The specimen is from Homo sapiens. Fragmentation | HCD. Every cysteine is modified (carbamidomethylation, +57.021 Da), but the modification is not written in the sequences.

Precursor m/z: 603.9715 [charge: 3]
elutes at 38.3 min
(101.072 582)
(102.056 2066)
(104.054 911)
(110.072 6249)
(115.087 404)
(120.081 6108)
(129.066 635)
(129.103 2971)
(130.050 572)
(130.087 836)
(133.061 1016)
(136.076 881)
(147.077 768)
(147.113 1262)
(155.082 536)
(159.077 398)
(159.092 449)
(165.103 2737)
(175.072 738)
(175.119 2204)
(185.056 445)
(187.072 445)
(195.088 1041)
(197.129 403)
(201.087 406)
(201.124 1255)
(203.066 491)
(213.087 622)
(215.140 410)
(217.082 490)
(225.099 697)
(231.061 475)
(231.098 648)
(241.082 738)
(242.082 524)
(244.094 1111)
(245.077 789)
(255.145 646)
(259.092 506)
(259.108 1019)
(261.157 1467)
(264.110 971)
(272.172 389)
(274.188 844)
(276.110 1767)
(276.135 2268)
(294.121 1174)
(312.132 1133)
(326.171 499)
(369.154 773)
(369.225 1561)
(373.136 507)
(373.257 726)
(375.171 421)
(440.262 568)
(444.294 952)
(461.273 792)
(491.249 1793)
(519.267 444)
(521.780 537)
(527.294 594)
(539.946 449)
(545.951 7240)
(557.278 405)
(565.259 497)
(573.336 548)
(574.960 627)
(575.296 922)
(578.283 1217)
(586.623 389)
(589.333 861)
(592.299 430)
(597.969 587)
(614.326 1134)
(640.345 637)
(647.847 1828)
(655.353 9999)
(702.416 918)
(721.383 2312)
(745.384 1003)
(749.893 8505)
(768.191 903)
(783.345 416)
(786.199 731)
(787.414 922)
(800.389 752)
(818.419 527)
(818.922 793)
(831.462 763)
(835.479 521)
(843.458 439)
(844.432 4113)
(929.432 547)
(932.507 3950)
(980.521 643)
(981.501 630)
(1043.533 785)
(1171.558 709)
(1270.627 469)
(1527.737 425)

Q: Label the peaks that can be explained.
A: 175.12 y1+; 272.17 y2+; 165.10 y3++; 655.35 y7+; 980.52 y10+; 647.85 y13++; 721.38 y14++; 749.89 y15++; 818.42 y16++; 545.95 y16+++; 574.96 y17+++; 175.07 b2+; 312.13 b3+; 369.15 b4+; 578.28 b11++; 255.15 y2-NH3+; 294.12 b3-H2O+; 147.08 a2+; 597.97 precursor-H2O+++; 326.17 internal-PLD; 110.07 imm(H); 120.08 imm(F); 575.30 y17+++ M+1; 818.92 y16++ M+1

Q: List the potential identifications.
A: SSHGFGTRPLDPGTAGPR, 99%
Looks chimeric with: FQTEIQTVNK [z=2] - 147.11 y1+; 261.16 y2+; 276.14 b2+; 461.27 y4+; 589.33 y5+; 702.42 y6+; 831.46 y7+; 932.51 y8+